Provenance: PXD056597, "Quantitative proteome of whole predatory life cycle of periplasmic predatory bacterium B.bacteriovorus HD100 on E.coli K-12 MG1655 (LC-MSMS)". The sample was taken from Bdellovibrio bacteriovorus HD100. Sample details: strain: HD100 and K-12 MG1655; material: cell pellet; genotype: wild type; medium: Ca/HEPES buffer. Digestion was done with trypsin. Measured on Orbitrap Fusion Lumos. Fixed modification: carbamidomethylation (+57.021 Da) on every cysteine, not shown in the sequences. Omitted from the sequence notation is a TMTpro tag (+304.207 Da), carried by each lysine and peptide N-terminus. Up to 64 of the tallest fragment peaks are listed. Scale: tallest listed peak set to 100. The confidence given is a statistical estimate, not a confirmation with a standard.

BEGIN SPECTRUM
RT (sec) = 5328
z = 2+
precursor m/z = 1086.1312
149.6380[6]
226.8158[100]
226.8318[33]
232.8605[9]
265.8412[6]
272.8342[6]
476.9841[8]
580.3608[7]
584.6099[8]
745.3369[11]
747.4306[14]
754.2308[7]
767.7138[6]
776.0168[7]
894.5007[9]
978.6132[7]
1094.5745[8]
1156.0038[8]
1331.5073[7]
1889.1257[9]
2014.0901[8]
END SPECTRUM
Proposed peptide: TNVQFEAVATLLEK
P(correct): 90%
Error: -0.7 ppm
Share of listed intensity explained: 16%
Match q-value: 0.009
Protein match: Lipoprotein (Bd3070, Q6MIS8)
Protein positions: 426-439
Residues the ladder does not order: T1-Q4, E6-A7, A9-L12, E13-K14
Ion assignments:
m/z 580.3608: y2
m/z 978.6132: y6
m/z 747.4306: b4
m/z 894.5007: b5
m/z 1094.5745: b7